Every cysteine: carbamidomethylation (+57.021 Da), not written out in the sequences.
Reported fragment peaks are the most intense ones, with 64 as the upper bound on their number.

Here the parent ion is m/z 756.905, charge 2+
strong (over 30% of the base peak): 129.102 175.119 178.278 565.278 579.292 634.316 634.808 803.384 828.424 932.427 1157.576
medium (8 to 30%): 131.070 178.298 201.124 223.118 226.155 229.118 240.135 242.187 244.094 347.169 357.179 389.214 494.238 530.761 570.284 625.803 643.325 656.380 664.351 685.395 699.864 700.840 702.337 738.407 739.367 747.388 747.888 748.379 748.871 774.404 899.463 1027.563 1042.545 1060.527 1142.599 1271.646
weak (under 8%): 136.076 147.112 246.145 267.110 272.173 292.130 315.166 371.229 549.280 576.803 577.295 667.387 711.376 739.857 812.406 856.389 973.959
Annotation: y(1) (175.119), y(3) (389.214), y(7) (828.424), y(8) (899.463), y(9) (1027.563), y(10) (1142.599), y(11) (1271.646), b(2) (242.187), b(3) (371.229), b(6) (685.395), y(6)-H2O++ (357.179), b(6)-H2O (667.387), prec-H2O++ (747.888), prec-NH3++ (748.379)
Peptide: LKEDKAPQVDVDR
Est. probability: 0.99
Other possibilities: none
Modified residues: none | Calculated mass: 1511.7944 Da | Intensity explained: 20% | Measured neutral mass: 1511.795 Da

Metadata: The specimen is from Mus musculus. The sample: material: chromatoid body from testis; genotype: Smg6 germ-cell conditional knockout (Ngn3-Cre); extract: DDX4 immunoprecipitation (chromatoid body isolation). Enzymatic digestion was performed using trypsin. The instrument in this experiment was LTQ Orbitrap Elite; ions were fragmented by HCD.